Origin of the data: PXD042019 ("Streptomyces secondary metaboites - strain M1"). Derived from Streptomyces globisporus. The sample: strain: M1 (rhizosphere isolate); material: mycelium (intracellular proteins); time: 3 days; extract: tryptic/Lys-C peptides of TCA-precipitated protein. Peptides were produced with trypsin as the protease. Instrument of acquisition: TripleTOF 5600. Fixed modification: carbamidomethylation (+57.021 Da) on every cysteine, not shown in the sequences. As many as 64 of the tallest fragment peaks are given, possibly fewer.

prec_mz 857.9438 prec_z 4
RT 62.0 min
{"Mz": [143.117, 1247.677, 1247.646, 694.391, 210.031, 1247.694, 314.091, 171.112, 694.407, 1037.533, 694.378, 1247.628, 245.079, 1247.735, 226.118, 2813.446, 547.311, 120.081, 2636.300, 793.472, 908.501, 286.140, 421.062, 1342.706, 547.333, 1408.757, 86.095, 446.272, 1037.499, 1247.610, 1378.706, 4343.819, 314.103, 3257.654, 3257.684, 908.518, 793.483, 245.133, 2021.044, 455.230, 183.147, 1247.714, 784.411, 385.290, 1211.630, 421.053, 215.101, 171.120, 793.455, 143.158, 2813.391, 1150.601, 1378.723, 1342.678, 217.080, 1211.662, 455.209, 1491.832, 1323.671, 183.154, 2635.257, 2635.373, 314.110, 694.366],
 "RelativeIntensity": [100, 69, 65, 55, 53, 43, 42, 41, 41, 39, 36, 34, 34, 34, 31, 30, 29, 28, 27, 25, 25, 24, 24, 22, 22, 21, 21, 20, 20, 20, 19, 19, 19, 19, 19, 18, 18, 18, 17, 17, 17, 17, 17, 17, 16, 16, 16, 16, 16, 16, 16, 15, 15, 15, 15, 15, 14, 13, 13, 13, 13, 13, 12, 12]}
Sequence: AVDESIPQPERDVEKPFLMPIEDVFTITGR
ID confidence: highly likely, 85%
Other candidates: none in contention
Chemical formula: C153H242N38O49S | Precursor mass error: +3.7 ppm | Intensity explained: 33% | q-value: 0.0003 | Protein match: Elongation factor Tu (tuf, A0ABN8UYK9) | Precursor neutral mass: 3427.746 Da
Identified fragments: a2 at 143.117, y11 at 1247.677, y6 at 694.391, b2 at 171.112, y9 at 1037.533, y5 at 547.311, F immonium at 120.081, b23 at 2636.300, y8 at 908.501, b3 at 286.140, L/I immonium at 86.095, y4 at 446.272, y12 at 1378.706, y7 at 793.455, y10 at 1150.601